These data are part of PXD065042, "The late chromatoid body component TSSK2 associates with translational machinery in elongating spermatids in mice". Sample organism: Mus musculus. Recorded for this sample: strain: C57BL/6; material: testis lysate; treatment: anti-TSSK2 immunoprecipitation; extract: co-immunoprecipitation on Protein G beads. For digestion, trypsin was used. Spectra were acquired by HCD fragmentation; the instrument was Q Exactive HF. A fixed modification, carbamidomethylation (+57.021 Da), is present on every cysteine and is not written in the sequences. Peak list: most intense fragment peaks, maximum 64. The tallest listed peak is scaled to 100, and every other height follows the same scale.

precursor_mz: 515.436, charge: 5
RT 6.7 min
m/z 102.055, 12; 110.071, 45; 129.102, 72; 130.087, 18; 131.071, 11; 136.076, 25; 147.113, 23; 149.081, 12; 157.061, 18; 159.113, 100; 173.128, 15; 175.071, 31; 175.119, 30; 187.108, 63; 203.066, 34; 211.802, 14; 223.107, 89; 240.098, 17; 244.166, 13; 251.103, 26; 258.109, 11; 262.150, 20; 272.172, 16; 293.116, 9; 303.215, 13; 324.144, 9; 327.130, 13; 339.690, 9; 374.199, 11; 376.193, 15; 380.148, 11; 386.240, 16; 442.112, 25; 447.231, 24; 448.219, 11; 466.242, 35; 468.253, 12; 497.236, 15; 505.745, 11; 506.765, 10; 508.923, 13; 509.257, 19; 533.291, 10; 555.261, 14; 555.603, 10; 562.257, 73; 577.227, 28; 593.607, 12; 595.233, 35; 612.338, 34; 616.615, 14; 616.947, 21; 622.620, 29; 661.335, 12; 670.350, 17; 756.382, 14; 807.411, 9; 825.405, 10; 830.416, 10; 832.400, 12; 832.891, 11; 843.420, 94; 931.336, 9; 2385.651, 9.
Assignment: SYEQSLSDSSSHSQDKHHEKEK [secure]
Modifications: none; Theoretical neutral mass: 2572.1426 Da; Cleavages seen: 12 of 21; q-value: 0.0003; Neutral mass: 2572.144 Da
Annotated peaks:
102.055  imm(E)
110.071  imm(H)
129.102  y1-18
130.087  y1-17
136.076  imm(Y)
147.113  y1
223.107  a2
251.103  b2
380.148  b3
386.240  y3-18
468.253  y7^2
497.236  y12^3
533.291  y4
555.261  y14^3
577.227  b5-18
593.607  y15^3
595.233  b5
622.620  y16^3
670.350  y5
807.411  y6
832.400  y14^2